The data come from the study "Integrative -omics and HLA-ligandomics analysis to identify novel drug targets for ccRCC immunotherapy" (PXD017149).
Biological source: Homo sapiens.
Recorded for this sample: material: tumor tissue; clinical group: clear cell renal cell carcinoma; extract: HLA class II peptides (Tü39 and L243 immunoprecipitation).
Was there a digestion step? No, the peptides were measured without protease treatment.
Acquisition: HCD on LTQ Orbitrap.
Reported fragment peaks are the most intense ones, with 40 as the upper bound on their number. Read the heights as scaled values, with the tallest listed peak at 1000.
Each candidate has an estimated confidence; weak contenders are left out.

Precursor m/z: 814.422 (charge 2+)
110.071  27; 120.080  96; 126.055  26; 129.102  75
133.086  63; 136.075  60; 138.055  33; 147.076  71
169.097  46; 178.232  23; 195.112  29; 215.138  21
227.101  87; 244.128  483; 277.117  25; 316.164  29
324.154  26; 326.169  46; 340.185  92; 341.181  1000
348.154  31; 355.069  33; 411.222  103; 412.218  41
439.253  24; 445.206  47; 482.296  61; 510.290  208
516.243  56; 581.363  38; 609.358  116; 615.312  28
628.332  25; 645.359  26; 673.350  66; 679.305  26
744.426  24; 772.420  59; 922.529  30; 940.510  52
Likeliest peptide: VPEIAVYPAFEAPPQ [99%]
Modifications: none | Formula: C78H114N16O22 | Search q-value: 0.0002 | Protein match: Lysosomal-associated transmembrane protein 4A (LAPTM4A, Q15012) | Order not fixed by the main ion series: V1-E3, P8-A9, F10-E11
Peaks accounted for:
110.071  27 "?"; 120.080  96 "imm. F"; 126.055  26 "?"; 129.102  75 "?"
133.086  63 "?"; 136.075  60 "imm. Y"; 138.055  33 "?"; 147.076  71 "y1+"
169.097  46 "int. PA"; 178.232  23 "?"; 195.112  29 "int. PP"; 215.138  21 "?"
227.101  87 "y2-NH3+"; 244.128  483 "y2+"; 277.117  25 "int. FE"; 316.164  29 "int. PAF"
324.154  26 "y3-NH3+"; 326.169  46 "b3+"; 340.185  92 "int. PEI"; 341.181  1000 "y3+"
348.154  31 "int. AFE"; 355.069  33 "?"; 411.222  103 "int. PEIA"; 412.218  41 "y4+"
439.253  24 "b4+"; 445.206  47 "int. PAFE"; 482.296  61 "a5+"; 510.290  208 "b5+"
516.243  56 "int. PAFEA"; 581.363  38 "a6+"; 609.358  116 "b6+"; 615.312  28 "?"
628.332  25 "?"; 645.359  26 "?"; 673.350  66 "int. PEIAVY"; 679.305  26 "?"
744.426  24 "a7+"; 772.420  59 "b7+"; 922.529  30 "?"; 940.510  52 "b9+"